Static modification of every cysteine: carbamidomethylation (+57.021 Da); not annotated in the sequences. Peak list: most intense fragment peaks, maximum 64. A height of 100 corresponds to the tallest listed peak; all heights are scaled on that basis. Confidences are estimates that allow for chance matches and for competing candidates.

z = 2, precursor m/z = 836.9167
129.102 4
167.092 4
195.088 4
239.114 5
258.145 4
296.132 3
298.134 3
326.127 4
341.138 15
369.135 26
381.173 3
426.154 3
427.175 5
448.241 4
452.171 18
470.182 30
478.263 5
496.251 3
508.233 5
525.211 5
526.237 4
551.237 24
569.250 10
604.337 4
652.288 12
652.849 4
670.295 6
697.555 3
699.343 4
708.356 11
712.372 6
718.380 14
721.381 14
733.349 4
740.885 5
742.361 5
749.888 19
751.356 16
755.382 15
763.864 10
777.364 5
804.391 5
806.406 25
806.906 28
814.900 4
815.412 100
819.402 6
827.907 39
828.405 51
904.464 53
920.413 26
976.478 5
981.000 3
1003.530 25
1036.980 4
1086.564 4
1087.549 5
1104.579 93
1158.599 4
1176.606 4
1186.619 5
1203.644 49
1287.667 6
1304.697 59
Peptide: [Carbamyl]-MGHTVTVWNRTAEK [confident, 99%]
PTMs: carbamylation on the N-terminus
Calculated monoisotopic mass: 1671.8151 Da
Precursor mass error: +2.2 ppm
Share of listed intensity explained: 69%
Bond coverage: 12 of 13
Organism: Homo sapiens
Precursor neutral mass: 1671.819 Da
Explained peaks: [(129.102, "y(1)-H2O"), (167.092, "int GH-CO"), (195.088, "int GH"), (239.114, "int HT"), (258.145, "y(2)-H2O"), (341.138, "a(3)"), (369.135, "b(3)"), (448.241, "y(4)"), (452.171, "b(4)-H2O"), (470.182, "b(4)"), (526.237, "b(9)-H2O²⁺"), (551.237, "b(5)-H2O"), (569.250, "b(5)"), (604.337, "y(5)"), (652.288, "b(6)-H2O"), (652.849, "y(11)²⁺"), (670.295, "b(6)"), (699.343, "b(12)²⁺"), (712.372, "y(12)-H2O²⁺"), (718.380, "y(6)"), (721.381, "y(12)²⁺"), (740.885, "y(13)-H2O²⁺"), (749.888, "y(13)²⁺"), (751.356, "b(7)-H2O"), (763.864, "b(13)²⁺"), (827.907, "parent-H2O²⁺"), (828.405, "parent-NH3²⁺"), (904.464, "y(7)"), (1003.530, "y(8)"), (1086.564, "y(9)-H2O"), (1087.549, "y(9)-NH3"), (1104.579, "y(9)"), (1186.619, "y(10)-NH3"), (1203.644, "y(10)"), (1287.667, "y(11)-NH3"), (1304.697, "y(11)")]

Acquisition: Taxonomy: Homo sapiens. Recorded for this sample: strain: U2OS; treatment: untreated; time: 0 h; extract: His10-SUMO-2 conjugate purification (denaturing). The digestion used trypsin. MS/MS fragmentation: HCD.